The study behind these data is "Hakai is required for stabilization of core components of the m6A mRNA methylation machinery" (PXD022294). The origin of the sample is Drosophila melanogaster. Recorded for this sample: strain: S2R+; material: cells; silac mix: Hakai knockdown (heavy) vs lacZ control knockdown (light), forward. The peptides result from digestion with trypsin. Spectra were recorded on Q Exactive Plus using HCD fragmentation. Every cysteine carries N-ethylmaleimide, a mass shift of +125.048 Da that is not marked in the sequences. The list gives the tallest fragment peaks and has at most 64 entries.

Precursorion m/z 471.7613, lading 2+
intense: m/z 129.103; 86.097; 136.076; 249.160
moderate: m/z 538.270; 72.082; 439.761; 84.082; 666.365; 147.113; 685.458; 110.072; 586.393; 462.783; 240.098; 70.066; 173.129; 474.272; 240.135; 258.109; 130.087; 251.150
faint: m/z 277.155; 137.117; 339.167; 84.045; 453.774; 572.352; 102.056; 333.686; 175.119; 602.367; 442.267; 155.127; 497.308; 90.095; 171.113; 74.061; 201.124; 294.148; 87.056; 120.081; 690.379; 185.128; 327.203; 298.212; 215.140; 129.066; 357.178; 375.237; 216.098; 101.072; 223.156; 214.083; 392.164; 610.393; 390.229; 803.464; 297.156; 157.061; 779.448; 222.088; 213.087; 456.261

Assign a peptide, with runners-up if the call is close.
YLKPFM[+15.9949]K
Chance of being right: 98%

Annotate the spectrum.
{"y1": 147.11, "y2": 294.15, "y4": 538.27, "y5": 666.37, "y5(2+)": 333.69, "y6": 779.45, "y6(2+)": 390.23, "b2": 277.16, "y1-H2O": 129.10, "y1-NH3": 130.09, "y4-CH4SO": 474.27, "y5-CH4SO": 602.37, "a2": 249.16, "prec-CH4SO(2+)": 439.76, "internal PFM[+15.9949]": 392.16, "P immonium": 70.07, "K-NH3 immonium": 84.08, "L/I immonium": 86.10, "F immonium": 120.08, "Y immonium": 136.08}

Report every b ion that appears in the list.
b2.